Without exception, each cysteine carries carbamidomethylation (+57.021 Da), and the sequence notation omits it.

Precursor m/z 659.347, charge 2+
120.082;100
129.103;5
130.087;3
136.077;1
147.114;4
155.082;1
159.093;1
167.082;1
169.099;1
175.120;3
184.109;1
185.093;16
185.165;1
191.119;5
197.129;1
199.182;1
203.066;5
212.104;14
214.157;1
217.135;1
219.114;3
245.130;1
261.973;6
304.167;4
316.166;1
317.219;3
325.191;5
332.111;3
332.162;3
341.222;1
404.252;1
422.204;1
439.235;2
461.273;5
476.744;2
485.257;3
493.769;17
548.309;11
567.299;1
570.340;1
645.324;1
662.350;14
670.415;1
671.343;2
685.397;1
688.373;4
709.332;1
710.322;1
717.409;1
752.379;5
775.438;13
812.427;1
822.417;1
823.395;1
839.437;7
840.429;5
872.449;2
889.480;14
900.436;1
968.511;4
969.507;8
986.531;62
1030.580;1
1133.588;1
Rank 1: (ac)-AAFPNLNSGSGLK (confidence 99%)
PTMs: acetylation on the N-terminus; Calculated mass: 1316.6725 Da; Matched intensity: 85%; Cleavages seen: 10 of 12; Stretches of unproven order: A1-A2, G11-L12
Annotated peaks: 147.114 = y1 | 317.219 = y3 | 404.252 = y4 | 461.273 = y5 | 548.309 = y6 | 662.350 = y7 | 775.438 = y8 | 889.480 = y9 | 986.531 = y10 | 493.769 = y10^2+ | 1133.588 = y11 | 567.299 = y11^2+ | 185.093 = b2 | 332.162 = b3 | 129.103 = y1-H2O | 130.087 = y1-NH3 | 645.324 = y7-NH3 | 872.449 = y9-NH3 | 968.511 = y10-H2O | 969.507 = y10-NH3 | 485.257 = y10-NH3^2+ | 167.082 = b2-H2O | 752.379 = b7-H2O | 304.167 = a3 | 184.109 = PN-CO internal | 191.119 = AF-CO internal | 212.104 = PN internal | 217.135 = FP-CO internal | 219.114 = AF internal | 245.130 = FP internal | 316.166 = AFP internal | 325.191 = PNL internal | 439.235 = PNLN internal | 120.082 = imm F

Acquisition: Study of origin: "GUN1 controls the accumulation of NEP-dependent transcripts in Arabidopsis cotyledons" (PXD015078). In terms of species, the sample is from Arabidopsis thaliana. Sample conditions: strain: Col-0; genotype: wild type; material: seedlings (cotyledons); treatment: lincomycin; time: 6 days after sowing; extract: soluble protein fraction. Enzymatic digestion was performed using trypsin. Mass spectrometer used: Q Exactive.